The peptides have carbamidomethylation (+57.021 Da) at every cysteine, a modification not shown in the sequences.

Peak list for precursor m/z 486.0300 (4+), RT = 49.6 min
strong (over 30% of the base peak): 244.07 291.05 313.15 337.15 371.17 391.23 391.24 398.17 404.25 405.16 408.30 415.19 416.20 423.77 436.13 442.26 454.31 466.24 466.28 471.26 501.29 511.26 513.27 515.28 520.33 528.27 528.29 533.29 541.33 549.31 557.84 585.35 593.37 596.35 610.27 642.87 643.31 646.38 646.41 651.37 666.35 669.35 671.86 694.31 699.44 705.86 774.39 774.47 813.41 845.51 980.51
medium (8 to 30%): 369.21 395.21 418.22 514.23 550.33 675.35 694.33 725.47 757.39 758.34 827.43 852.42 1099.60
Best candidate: IKGDNIDNILAKIEAVSK
Reliability: good
Modifications: none
Theoretical neutral mass: 1940.0942 Da
Mass error: -1.7 ppm
Explained intensity: 20%
Source protein: DUF4403 family protein (D1632_02545, A0A3M7LI18)
Protein's organism: Chryseobacterium nematophagum
Measured neutral mass: 1940.091 Da
Residues the ladder does not order: I1-N5, I6-D7, N8-L10, A15-K18
Annotation:
646.38 → y6
593.37 → y11^2+
528.29 → b5
511.26 → b5-NH3
515.28 → y5-H2O
404.25 → y4
533.29 → y5
774.47 → y7
845.51 → y8
852.42 → b8-H2O

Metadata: The sample originates from Chryseobacterium nematophagum. Sample details: material: culture supernatant (secreted proteins); genotype: wild type; time: overnight culture; extract: TCA precipitation. The digestion used trypsin. The experiment used timsTOF HT as its mass spectrometer.